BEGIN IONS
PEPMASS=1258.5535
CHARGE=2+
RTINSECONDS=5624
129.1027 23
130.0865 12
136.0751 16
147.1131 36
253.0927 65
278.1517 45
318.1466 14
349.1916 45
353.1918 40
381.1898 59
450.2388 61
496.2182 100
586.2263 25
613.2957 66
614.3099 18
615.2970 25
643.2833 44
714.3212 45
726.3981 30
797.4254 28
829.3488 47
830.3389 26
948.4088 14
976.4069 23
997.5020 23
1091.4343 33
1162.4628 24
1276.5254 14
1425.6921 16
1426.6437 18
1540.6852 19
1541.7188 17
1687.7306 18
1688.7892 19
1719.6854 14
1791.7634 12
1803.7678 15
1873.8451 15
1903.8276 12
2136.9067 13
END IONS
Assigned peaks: 496.2182 -> b5 | 613.2957 -> y5 | 253.0927 -> int(HD) | 450.2388 -> y4 | 381.1898 -> b4 | 829.3488 -> b8 | 714.3212 -> b7 | 278.1517 -> y2 | 349.1916 -> y3 | 643.2833 -> b6 | 353.1918 -> a4 | 147.1131 -> y1 | 1091.4343 -> b10 | 726.3981 -> y6 | 797.4254 -> y7 | 1162.4628 -> b11 | 129.1027 -> y1-H2O | 976.4069 -> b9 | 997.5020 -> y9 | 1540.6852 -> y14 | 1687.7306 -> y15 | 136.0751 -> immonium Y | 1425.6921 -> y13 | 1873.8451 -> y17 | 1276.5254 -> b12 | 1719.6854 -> b16 | 130.0865 -> y1-NH3 | 1903.8276 -> b18
Peptide candidates:
* GSVHDFADFDANQDAEALYTAMK, 0.99
Formula: C109H158N28O39S; Calculated mass: 2515.0962 Da; Error: -1.5 ppm; Cleavages seen: 17 of 22; Precursor neutral mass: 2515.092 Da; Stretches of unproven order: G1-H4, Q13-D14, A15-E16

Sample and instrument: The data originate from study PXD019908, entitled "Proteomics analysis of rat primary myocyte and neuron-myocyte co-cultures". This sample is of Rattus norvegicus origin. The study asks how sympathetic neurons affect cardiomyocyte network dynamics and conduction, using neonatal rat cardiomyocyte monocultures and sympathetic stellate neuron–cardiomyocyte co-cultures. Label-free proteomics compared co-cultures with myocyte monocultures. Only the co-culture runs are in this set. The sample: material: neonatal cardiomyocyte and sympathetic neuron co-culture cells; treatment: co-culture with sympathetic stellate neurons. Proteolysis: trypsin. The data come from Q Exactive.